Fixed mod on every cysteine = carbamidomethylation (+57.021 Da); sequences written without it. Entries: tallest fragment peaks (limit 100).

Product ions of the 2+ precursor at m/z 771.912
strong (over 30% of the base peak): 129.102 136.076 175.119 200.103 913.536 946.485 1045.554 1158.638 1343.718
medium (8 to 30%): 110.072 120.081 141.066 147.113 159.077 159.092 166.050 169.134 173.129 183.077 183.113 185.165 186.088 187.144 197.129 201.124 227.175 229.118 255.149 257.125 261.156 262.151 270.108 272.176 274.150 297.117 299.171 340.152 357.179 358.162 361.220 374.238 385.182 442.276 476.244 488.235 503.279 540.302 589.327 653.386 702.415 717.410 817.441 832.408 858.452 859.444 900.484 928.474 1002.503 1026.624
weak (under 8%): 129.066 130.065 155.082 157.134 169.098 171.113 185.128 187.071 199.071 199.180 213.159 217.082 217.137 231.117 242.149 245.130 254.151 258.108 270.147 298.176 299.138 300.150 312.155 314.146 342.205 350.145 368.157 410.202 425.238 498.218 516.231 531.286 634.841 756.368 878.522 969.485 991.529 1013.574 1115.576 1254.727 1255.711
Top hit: AQGQLVEDLLDVSR (high)
Bonds covered: 12 of 13
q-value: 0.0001
Protein's organism: Myxococcus xanthus
Measured neutral mass: 1541.809 Da
Residues whose order the peaks leave open: A1-Q2
Peak assignments:
175.119,y1
183.077,b2-NH3
200.103,b2
257.125,b3
262.151,y2
299.171,internal-GQL
314.146,internal-QGQ
340.152,internal-EDL-H2O
342.205,internal-LVE
358.162,internal-EDL
361.220,y3
368.157,b4-NH3
385.182,b4
476.244,y4
589.327,y5
634.841,y11-H2O²⁺
702.415,y6
817.441,y7
928.474,y8-H2O
946.485,y8
1045.554,y9
1158.638,y10
1343.718,y12

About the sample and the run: Sample origin: Myxococcus xanthus DK 1622. Sample details: strain: DK1622 derivative. Protease for the digest: trypsin. Data acquired on Q Exactive.